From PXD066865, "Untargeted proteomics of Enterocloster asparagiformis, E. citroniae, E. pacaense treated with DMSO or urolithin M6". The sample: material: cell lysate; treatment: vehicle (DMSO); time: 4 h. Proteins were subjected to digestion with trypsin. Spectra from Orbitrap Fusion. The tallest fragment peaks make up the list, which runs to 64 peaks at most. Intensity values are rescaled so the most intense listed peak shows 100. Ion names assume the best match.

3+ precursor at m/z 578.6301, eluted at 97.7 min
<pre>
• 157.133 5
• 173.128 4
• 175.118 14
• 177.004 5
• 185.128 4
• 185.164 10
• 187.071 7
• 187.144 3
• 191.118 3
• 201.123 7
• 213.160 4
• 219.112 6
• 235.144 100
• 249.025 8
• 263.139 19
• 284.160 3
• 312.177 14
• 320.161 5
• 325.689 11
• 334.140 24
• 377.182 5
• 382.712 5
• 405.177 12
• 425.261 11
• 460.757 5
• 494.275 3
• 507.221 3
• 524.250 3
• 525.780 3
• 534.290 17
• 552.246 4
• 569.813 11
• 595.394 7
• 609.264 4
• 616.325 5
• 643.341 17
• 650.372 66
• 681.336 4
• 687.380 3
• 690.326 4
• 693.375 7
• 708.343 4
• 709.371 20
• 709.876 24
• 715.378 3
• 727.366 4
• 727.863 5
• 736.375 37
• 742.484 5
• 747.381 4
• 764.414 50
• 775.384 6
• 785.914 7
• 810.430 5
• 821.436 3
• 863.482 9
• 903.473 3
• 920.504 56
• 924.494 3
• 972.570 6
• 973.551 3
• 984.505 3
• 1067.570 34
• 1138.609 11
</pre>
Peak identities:
175.118 y1 +R
312.177 y2 +H
425.261 y3 +I
650.372 y5 +PQ
325.689 y5(2+)
764.414 y6 +N
382.712 y6(2+)
863.482 y7 +V
920.504 y8 +G
460.757 y8(2+)
1067.570 y9 +F
534.290 y9(2+)
1138.609 y10 +A
569.813 y10(2+)
643.341 y11(2+) +F
736.375 y13(2+) +GE
785.914 y14(2+) +V
263.139 b2 +YV
320.161 b3 +G
747.381 y6-NH3
903.473 y8-NH3
525.780 y9-NH3(2+)
727.366 y13-H2O(2+)
727.863 y13-NH3(2+)
235.144 a2
187.071 int. GE
191.118 int. FA-CO
219.112 int. FA
334.140 int. GEF
405.177 int. GEFA
Suggested sequence: YVGEFAFGVNPQIHR
Match confidence: near certain, 99%
Modified residues: none
Chemical formula: C81H116N22O21
Precursor error: -0.0 ppm
Bond coverage: 13 of 14
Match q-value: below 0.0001
Species: Enterocloster hominis
Measured neutral mass: 1732.868 Da
Stretches of unproven order: P11-Q12